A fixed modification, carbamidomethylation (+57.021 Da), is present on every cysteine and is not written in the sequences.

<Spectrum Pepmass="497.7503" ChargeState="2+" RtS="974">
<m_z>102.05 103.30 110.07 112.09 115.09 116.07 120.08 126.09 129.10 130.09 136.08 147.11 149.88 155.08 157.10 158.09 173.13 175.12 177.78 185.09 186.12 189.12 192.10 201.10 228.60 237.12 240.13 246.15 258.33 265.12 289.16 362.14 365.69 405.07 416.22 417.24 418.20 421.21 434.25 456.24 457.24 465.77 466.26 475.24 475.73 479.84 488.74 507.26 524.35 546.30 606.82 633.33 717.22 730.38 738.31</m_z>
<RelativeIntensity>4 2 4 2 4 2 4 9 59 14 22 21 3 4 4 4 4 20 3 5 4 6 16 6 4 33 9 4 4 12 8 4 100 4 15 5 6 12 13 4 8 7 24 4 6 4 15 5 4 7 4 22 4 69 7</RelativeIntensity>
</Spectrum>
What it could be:
1. YTPSKENR | 99%
Chemical formula: C42H67N13O15
Monoisotopic mass: 993.4880 Da
Share of listed intensity explained: 53%
Cleavages seen: 7 of 7
Order not shown by the fragments: none
Peak annotations: y6++ 365.69; y6 730.38; a2 237.12; imm. Y 136.08; y5 633.33; y1 175.12; y7++ 416.22; precursor-H2O++ 488.74; b2 265.12; y2 289.16; y4 546.30; y3 418.20; internal PS 185.09; imm. E 102.05; internal PS-CO 157.10; y1-NH3 158.09; imm. R-NH3 112.09

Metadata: The sample: run type: standard. The peptide ions were fragmented by HCD. These are synthetic peptides, not a digest.